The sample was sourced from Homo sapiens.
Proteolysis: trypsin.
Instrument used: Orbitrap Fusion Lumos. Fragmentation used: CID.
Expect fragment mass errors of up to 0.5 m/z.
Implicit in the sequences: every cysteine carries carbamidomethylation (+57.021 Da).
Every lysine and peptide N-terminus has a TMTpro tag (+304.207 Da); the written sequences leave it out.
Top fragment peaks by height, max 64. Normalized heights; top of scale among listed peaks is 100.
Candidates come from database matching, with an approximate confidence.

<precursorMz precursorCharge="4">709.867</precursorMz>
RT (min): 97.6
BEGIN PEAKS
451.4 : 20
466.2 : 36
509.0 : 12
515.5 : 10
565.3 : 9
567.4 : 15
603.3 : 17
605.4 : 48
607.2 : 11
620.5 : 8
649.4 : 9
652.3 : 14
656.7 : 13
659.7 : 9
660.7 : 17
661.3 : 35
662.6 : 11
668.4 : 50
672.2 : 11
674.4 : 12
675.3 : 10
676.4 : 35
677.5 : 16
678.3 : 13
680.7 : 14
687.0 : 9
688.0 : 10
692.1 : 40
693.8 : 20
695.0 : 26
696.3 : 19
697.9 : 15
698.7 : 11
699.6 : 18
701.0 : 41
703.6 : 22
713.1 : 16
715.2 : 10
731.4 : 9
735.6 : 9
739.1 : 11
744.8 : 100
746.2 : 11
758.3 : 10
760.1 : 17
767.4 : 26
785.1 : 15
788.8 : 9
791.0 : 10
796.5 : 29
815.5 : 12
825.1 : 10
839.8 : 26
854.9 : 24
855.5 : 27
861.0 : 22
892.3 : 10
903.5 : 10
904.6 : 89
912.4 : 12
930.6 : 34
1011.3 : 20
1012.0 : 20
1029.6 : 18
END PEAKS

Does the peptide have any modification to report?
None to report.

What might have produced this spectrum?
QGDPNYHPVLPWVVDFTTPHGR
Posterior probability: 0.99

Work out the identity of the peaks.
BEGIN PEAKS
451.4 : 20 [?]
466.2 : 36 [y4]
509.0 : 12 [?]
515.5 : 10 [?]
565.3 : 9 [?]
567.4 : 15 [y5]
603.3 : 17 [?]
605.4 : 48 [b3]
607.2 : 11 [?]
620.5 : 8 [?]
649.4 : 9 [?]
652.3 : 14 [?]
656.7 : 13 [?]
659.7 : 9 [?]
660.7 : 17 [?]
661.3 : 35 [?]
662.6 : 11 [?]
668.4 : 50 [y6]
672.2 : 11 [?]
674.4 : 12 [a4 or y17^3+]
675.3 : 10 [?]
676.4 : 35 [?]
677.5 : 16 [?]
678.3 : 13 [?]
680.7 : 14 [?]
687.0 : 9 [?]
688.0 : 10 [?]
692.1 : 40 [?]
693.8 : 20 [?]
695.0 : 26 [?]
696.3 : 19 [?]
697.9 : 15 [?]
698.7 : 11 [?]
699.6 : 18 [?]
701.0 : 41 [?]
703.6 : 22 [?]
713.1 : 16 [?]
715.2 : 10 [?]
731.4 : 9 [?]
735.6 : 9 [?]
739.1 : 11 [?]
744.8 : 100 [y19^3+]
746.2 : 11 [?]
758.3 : 10 [?]
760.1 : 17 [?]
767.4 : 26 [?]
785.1 : 15 [?]
788.8 : 9 [?]
791.0 : 10 [?]
796.5 : 29 [?]
815.5 : 12 [y7]
825.1 : 10 [?]
839.8 : 26 [?]
854.9 : 24 [?]
855.5 : 27 [?]
861.0 : 22 [y15^2+]
892.3 : 10 [?]
903.5 : 10 [?]
904.6 : 89 [b13^2+]
912.4 : 12 [y8-H2O]
930.6 : 34 [y8]
1011.3 : 20 [?]
1012.0 : 20 [?]
1029.6 : 18 [y9]
END PEAKS